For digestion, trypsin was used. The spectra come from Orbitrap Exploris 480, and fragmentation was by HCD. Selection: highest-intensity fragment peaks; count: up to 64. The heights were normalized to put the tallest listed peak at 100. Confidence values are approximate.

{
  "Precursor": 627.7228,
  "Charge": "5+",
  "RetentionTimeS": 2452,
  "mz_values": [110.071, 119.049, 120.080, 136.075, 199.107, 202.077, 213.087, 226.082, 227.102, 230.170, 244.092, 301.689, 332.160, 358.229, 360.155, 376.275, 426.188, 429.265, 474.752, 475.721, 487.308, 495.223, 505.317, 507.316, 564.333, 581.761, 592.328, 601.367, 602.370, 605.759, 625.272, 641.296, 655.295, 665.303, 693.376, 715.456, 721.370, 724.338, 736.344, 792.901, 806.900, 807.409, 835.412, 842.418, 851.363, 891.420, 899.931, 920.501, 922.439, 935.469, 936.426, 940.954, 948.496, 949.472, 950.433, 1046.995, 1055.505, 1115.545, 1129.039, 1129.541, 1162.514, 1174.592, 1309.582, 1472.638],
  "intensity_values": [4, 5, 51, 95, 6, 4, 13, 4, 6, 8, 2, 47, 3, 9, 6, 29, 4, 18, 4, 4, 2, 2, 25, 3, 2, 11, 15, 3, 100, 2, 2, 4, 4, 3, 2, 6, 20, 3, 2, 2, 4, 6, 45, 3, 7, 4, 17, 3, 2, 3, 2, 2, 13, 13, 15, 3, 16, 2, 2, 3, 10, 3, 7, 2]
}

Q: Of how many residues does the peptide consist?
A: Number of residues: 23.

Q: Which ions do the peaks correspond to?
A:
ion	m/z
y(1) +K(+229.16)	376.275
y(2) +E	505.317
y(3) +P	602.370
y(3)++	301.689
y(4) +L	715.456
b(1) +(+229.16)-Q	358.229
b(2) +A	429.265
b(3) +Y	592.328
b(4) +E	721.370
b(5) +N	835.412
b(6) +L	948.496
b(8) +PE	1174.592
b(12)++	806.900
b(13)++ +A	842.418
b(14)++ +D	899.931
b(15)++ +V	949.472
b(17)++ +PD	1055.505
b(18)++ +F	1129.039
y(2)-H2O	487.308
b(14)-NH3++	891.420
b(15)-NH3++	940.954
b(17)-NH3++	1046.995
a(3)	564.333
a(4)	693.376
a(6)	920.501
internal-PE-CO	199.107
internal-PD	213.087
internal-EN-H2O	226.082
internal-PE	227.102
internal-EN	244.092
internal-PDF	360.155
internal-PEGPFH	665.303
imm(H)	110.071
imm(F)	120.080
imm(Y)	136.075
cleaved tag	230.170
b(18)++ 13C	1129.541

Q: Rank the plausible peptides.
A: (+229.16)-QAYENLPEGPFHADVPDFYLPEK(+229.16)
Estimated probability: 0.99

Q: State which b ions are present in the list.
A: b1, b2, b3, b4, b5, b6, b8, b12, b13, b14, b15, b17 and b18.

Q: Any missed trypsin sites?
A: It has none.

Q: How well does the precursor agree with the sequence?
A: That is an error of -0.8 ppm, since the calculated m/z is 627.7233.

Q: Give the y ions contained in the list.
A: y1, y2, y3 and y4.